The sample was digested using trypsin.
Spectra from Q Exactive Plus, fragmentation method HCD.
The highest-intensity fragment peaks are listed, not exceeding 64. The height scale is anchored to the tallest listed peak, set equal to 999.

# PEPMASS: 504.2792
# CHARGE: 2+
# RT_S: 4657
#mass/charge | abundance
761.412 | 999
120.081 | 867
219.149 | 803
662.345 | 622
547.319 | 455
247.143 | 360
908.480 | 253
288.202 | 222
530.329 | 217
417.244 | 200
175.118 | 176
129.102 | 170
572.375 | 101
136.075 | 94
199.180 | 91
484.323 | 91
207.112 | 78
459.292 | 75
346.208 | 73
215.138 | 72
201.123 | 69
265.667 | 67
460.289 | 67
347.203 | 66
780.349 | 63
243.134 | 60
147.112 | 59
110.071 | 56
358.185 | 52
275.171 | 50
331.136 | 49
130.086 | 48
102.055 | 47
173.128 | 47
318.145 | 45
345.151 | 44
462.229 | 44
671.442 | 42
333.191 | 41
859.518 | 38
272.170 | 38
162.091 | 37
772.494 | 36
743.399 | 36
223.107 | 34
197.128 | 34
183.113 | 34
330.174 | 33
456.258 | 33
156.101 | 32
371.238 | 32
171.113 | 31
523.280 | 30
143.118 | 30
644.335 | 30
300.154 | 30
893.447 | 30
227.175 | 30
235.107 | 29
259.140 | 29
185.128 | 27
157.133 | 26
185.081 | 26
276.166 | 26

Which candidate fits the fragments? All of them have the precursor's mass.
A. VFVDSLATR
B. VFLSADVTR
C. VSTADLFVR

The peptide is VFVDSLATR (A).

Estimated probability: 99%
Peak annotations: y7+ (761.412), immonium F (120.081), a2+ (219.149), y6+ (662.345), y5+ (547.319), b2+ (247.143), y8+ (908.480), y1+ (175.118), b3+ (346.208), internal SL (201.123), y4+ (460.289), y3+ (347.203), internal SL-CO (173.128), y7-H2O+ (743.399), internal SL-H2O (183.113), y3-NH3+ (330.174), y6-H2O+ (644.335), y2-NH3+ (259.140), internal LA (185.128), internal LA-CO (157.133), y2+ (276.166)